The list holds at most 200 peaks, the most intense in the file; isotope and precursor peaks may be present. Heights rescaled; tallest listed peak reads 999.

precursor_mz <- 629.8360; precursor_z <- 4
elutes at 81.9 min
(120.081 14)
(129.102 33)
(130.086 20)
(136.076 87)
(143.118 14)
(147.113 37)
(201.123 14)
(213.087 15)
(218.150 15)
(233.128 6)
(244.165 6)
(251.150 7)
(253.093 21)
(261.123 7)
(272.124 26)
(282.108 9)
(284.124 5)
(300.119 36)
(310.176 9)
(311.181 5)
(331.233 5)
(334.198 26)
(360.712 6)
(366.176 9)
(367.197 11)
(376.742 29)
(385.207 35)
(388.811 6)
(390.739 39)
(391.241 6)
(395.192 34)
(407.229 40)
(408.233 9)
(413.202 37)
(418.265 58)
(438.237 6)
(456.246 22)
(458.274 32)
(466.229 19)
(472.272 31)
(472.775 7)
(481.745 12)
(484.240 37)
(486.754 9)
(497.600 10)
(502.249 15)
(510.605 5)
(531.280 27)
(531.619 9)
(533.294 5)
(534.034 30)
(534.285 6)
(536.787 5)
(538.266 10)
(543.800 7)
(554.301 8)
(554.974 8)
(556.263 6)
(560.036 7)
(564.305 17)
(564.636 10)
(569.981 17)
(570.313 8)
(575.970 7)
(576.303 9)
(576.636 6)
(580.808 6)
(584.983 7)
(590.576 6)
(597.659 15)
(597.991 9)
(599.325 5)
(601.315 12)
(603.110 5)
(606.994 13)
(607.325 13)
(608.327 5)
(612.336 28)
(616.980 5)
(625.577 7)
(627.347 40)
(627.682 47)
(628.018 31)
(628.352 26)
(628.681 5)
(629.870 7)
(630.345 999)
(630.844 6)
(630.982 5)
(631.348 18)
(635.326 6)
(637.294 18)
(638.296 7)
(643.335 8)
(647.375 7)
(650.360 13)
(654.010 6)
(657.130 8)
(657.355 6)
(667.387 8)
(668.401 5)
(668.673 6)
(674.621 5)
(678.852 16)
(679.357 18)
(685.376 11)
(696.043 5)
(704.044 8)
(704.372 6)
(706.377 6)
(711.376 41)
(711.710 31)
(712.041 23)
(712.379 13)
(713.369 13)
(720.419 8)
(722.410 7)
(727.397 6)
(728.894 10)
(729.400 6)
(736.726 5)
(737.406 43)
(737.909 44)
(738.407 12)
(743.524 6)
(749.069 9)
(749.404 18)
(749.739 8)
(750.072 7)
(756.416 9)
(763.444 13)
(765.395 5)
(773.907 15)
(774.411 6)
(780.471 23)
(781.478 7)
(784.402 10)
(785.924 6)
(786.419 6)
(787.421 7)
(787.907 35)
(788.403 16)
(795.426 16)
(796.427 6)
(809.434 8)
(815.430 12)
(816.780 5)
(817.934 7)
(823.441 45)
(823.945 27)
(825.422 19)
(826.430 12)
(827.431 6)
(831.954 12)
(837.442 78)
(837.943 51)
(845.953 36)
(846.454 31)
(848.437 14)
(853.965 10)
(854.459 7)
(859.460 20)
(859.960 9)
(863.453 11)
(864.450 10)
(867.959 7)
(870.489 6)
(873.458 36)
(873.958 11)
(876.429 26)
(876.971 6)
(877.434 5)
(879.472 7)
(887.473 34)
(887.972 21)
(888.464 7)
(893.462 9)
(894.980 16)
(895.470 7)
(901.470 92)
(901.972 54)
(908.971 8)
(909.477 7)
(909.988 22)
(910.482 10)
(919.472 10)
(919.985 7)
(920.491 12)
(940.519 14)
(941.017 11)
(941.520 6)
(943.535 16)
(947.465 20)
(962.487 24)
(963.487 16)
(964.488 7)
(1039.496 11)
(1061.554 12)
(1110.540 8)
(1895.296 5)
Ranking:
1) [Carbamyl]-DIIHDPGRGAPLAVVHFRDPYK 85%
Calculated monoisotopic mass: 2515.3084 Da
Precursor mass error: +2.6 ppm
Source protein: Large ribosomal subunit protein uL2 (LOC113492691, A0A7E5VCT2)
Location: 47-68
Explained peaks:
mz,ion
136.076,immonium Y
837.442,b16-H2O++
837.943,b16-H2O++ isotope
627.682,y17+++ isotope
711.376,y19+++
407.229,y3
627.347,y17+++
147.113,y1
385.207,b3
129.102,y1-H2O
711.710,y19+++ isotope
628.018,y17+++ 2nd isotope
531.280,y8++
272.124,b2
628.352,y17+++ 3rd isotope
962.487,y7
712.041,y19+++ 2nd isotope
130.086,y1-NH3
947.465,b8
825.422,y6
749.404,y20+++ isotope
679.357,b13++ isotope
637.294,b5
678.852,b13++
963.487,y7 isotope
940.519,y17++
120.081,immonium F
712.379,y19+++ 3rd isotope
826.430,y6 isotope
1061.554,y8
481.745,y7++
367.197,b3-H2O
941.017,y17++ isotope
919.472,a8
538.266,b10++
749.069,y20+++
408.233,y3 isotope
366.176,internal IHD
310.176,y2
643.335,b12++
749.739,y20+++ 2nd isotope
625.577,p-NH3++++
964.488,y7 2nd isotope
638.296,b5 isotope
750.072,y20+++ 3rd isotope
941.520,y17++ 2nd isotope
556.263,internal HFRD
580.808,y9++
827.431,y6 2nd isotope
311.181,internal PGR

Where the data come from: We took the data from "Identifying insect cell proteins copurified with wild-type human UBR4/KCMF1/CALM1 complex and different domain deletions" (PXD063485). Source species: Trichoplusia ni. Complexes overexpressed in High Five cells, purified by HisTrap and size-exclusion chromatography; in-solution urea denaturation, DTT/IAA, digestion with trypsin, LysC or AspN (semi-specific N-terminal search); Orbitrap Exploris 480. Experimental condition: strain: High Five cells; material: purified recombinant human UBR4/KCMF1/CALM1 complex with copurified insect proteins; extract: HisTrap affinity and size-exclusion purification. Proteins were proteolysed with trypsin. Note that the data were acquired on Orbitrap Exploris 480 with HCD fragmentation.